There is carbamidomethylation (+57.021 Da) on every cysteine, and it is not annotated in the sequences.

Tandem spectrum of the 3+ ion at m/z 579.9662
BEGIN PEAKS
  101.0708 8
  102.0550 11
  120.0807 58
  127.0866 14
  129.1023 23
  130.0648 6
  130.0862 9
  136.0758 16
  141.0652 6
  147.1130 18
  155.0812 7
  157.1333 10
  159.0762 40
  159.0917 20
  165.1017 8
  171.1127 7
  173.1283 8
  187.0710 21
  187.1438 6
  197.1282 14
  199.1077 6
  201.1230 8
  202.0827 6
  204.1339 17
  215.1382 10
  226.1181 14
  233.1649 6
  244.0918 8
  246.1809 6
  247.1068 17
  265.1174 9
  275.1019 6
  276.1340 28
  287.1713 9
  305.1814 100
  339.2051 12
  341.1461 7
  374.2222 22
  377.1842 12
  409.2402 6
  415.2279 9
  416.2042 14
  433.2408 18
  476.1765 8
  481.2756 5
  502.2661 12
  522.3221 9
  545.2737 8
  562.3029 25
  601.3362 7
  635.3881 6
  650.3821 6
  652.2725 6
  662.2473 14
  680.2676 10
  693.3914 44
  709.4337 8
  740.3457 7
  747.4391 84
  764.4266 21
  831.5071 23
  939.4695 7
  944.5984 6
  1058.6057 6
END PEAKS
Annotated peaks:
ion	m/z
y1+	147.1130
y2+	246.1809
y3+	409.2402
y4+	522.3221
y5+	650.3821
y6+	747.4391
y6++	374.2222
y9+	1058.6057
b5+	680.2676
y1-H2O+	129.1023
y1-NH3+	130.0862
b2-H2O+	275.1019
b4-H2O+	476.1765
b5-H2O+	662.2473
a1+	102.0550
a2+	265.1174
a5+	652.2725
int PQLY	502.2661
int PQLYV	601.3362
immonium Q	101.0708
immonium Y	136.0758
immonium W	159.0917
Candidates, best first:
1) EYSNWPTIPQLYVK (confidence 99%)
Calculated monoisotopic mass: 1736.8774 Da; Mass error: -0.3 ppm; Measured neutral mass: 1736.877 Da; Stretches of unproven order: E1-W5, P6-I8

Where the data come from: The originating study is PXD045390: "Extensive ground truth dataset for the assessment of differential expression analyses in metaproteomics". Proteolytic enzyme: trypsin. Instrument and fragmentation method: Orbitrap Exploris 480, HCD.